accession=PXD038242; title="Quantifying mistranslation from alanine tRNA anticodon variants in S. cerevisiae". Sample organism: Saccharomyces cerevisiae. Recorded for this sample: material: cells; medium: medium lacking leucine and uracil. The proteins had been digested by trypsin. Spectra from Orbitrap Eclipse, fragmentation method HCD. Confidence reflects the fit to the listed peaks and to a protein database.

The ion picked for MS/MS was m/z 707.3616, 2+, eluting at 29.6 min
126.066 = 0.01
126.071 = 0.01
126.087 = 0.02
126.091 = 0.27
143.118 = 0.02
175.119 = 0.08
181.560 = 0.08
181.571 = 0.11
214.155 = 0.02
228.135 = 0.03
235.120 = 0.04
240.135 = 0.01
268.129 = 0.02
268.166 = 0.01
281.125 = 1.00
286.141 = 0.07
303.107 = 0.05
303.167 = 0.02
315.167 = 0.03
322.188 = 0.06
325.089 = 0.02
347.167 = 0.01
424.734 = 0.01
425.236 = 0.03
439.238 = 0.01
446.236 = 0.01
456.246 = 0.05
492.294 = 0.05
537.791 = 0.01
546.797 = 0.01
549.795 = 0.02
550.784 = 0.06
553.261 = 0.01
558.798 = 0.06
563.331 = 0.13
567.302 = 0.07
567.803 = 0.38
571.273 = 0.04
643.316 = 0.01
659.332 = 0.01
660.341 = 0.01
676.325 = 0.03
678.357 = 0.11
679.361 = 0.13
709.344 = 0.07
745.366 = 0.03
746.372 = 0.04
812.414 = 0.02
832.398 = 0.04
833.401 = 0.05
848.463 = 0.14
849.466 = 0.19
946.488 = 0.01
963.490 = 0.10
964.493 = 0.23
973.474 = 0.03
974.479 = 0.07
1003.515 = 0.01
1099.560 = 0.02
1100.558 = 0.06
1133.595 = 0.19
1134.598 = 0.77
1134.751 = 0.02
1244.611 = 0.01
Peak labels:
ion	m/z
y1 +R	175.12
y3 +GD	347.17
y4 +V	446.24
y7 +PAM	745.37
y8 +S	832.40
y10 +PK[Acetyl]	1099.56
b2 +K[Acetyl]G	228.14
b3 +S	315.17
a1	143.12
K(ac)-NH3 immonium	126.09
Ranking:
1) K[Acetyl]GSPK[Acetyl]SPAMVGDR 0.40